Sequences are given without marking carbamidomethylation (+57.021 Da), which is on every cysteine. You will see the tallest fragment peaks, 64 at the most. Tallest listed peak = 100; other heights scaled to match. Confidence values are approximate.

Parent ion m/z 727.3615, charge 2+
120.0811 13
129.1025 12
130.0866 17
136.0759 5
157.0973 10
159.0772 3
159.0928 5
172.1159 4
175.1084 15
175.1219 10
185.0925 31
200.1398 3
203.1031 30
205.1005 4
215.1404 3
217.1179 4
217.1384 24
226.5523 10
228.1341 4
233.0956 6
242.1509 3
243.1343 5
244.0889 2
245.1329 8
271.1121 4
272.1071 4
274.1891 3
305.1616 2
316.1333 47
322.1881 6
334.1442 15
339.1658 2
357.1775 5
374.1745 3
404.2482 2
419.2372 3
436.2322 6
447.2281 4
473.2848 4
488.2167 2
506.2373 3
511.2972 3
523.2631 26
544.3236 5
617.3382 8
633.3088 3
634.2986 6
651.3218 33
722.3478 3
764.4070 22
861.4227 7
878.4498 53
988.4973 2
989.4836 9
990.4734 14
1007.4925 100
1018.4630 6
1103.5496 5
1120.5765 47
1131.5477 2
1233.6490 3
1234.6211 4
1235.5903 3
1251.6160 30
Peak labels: 1007.4925: y8, 878.4498: y7, 1120.5765: y9, 316.1333: b3-H2O, 651.3218: y5, 185.0925: b2-H2O, 203.1031: b2, 1251.6160: y10, 523.2631: y4, 217.1384: internal-MI-CO, 764.4070: y6, 334.1442: b3, 175.1084: a2, 990.4734: y8-NH3, 120.0811: imm(F), 175.1219: y1, 989.4836: y8-H2O, 245.1329: internal-MI, 861.4227: y7-NH3, 322.1881: y2, 436.2322: y3, 634.2986: y5-NH3, 233.0956: internal-TM, 357.1775: internal-IEN, 1103.5496: y9-NH3, 243.1343: internal-IE, 228.1341: internal-NL, 205.1005: internal-TM-CO, 447.2281: b4, 633.3088: y5-H2O, 215.1404: internal-IE-CO, 200.1398: internal-NL-CO, 374.1745: internal-MIE, 506.2373: y4-NH3, 242.1509: internal-LQ, 488.2167: internal-MIEN, 305.1616: y2-NH3, 339.1658: internal-IEN-H2O
Ranking: {"TTMIENLQSNFR": 0.99}
Modifications: none
Elemental formula: C61H100N18O21S
Calculated monoisotopic mass: 1452.7031 Da
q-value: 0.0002
Protein match: Diguanylate cyclase (GGDEF) domain-containing protein (Ferpe_0784, H9UBK8)
Organism: Fervidobacterium pennivorans
Observed mass: 1452.708 Da

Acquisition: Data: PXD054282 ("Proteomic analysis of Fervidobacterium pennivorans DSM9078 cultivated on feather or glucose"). Sample from Fervidobacterium pennivorans DSM 9078. The proteins had been digested by trypsin. The instrument in this experiment was Orbitrap Exploris 480.